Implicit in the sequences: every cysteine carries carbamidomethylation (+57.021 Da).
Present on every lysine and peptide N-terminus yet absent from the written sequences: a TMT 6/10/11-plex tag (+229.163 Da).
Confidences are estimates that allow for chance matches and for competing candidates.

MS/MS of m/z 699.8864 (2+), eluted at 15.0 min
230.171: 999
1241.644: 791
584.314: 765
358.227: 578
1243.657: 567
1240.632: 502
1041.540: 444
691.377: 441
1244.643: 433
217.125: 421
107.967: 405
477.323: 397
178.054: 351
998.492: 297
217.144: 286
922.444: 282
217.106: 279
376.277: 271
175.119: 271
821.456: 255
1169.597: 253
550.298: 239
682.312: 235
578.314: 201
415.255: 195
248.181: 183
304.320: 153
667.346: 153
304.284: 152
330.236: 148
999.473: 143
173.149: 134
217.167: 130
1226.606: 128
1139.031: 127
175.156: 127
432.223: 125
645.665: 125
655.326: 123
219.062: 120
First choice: QGYSQETK
Reliability: probable, 95%
Other candidates: -
Modified residues: only the fixed ones | Monoisotopic mass: 1397.7556 Da | Mass error: +1.9 ppm | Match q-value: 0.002 | Protein's organism: Rattus norvegicus | Neutral mass: 1397.758 Da | Residues whose order the peaks leave open: S4-E6
Ion assignments:
ion	m/z
y1	376.28
y2	477.32
y5	821.46
y7	1041.54
b1	358.23
b2	415.26
b3	578.31
b6	922.44
a1	330.24
p-NH3++	691.38
whole tag	230.17

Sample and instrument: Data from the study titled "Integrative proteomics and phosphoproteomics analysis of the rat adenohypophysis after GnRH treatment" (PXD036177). Material from Rattus norvegicus was analysed. Sample conditions: material: adenohypophysis; multiplexed conditions: negative control and GnRH (gonadorelin) treated. enzyme=trypsin. How were the spectra acquired? On Q Exactive HF, using HCD.